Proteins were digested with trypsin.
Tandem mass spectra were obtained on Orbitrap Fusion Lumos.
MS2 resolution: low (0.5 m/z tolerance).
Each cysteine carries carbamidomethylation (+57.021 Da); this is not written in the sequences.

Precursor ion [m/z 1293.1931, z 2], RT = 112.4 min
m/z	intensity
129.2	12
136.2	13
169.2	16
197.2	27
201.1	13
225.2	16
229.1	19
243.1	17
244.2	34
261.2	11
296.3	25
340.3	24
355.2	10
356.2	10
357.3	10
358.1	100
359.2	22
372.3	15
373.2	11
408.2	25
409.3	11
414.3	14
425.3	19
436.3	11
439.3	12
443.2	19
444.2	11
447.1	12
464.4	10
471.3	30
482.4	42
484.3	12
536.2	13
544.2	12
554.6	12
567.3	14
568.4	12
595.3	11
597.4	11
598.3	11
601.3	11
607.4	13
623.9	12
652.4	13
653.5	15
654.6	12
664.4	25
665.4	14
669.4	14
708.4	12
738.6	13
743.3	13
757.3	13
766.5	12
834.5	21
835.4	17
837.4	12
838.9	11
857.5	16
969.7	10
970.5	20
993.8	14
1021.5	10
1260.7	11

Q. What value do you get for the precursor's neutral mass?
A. 2584.372 Da. Working: subtract the proton mass 1.00728 from the m/z, then multiply by 2.

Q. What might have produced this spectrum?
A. DIELEKELLLEAQNLGLGAQFGGK
How sure: almost certain

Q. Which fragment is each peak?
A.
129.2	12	?
136.2	13	?
169.2	16	?
197.2	27	?
201.1	13	a2
225.2	16	?
229.1	19	b2
243.1	17	y3-H2O
244.2	34	y3-NH3
261.2	11	y3
296.3	25	?
340.3	24	b3-H2O
355.2	10	?
356.2	10	?
357.3	10	?
358.1	100	b3
359.2	22	b3 M+1
372.3	15	?
373.2	11	?
408.2	25	y4
409.3	11	?
414.3	14	?
425.3	19	?
436.3	11	?
439.3	12	?
443.2	19	a4
444.2	11	?
447.1	12	?
464.4	10	?
471.3	30	b4
482.4	42	?
484.3	12	?
536.2	13	y5
544.2	12	?
554.6	12	?
567.3	14	?
568.4	12	?
595.3	11	y12^2
597.4	11	?
598.3	11	?
601.3	11	?
607.4	13	y6
623.9	12	?
652.4	13	?
653.5	15	?
654.6	12	?
664.4	25	y7
665.4	14	y7 M+1
669.4	14	?
708.4	12	?
738.6	13	?
743.3	13	?
757.3	13	?
766.5	12	?
834.5	21	y9
835.4	17	?
837.4	12	?
838.9	11	?
857.5	16	b7
969.7	10	?
970.5	20	b8
993.8	14	y19^2
1021.5	10	?
1260.7	11	y13

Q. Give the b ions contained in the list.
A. b2, b3, b4, b7 and b8.

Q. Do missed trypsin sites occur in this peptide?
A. The missed-cleavage count is 1, with no cut after K6.

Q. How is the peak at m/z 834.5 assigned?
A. m/z 834.5 is assigned as y9, that is, the last 9 residues (GLGAQFGGK), charge 1+.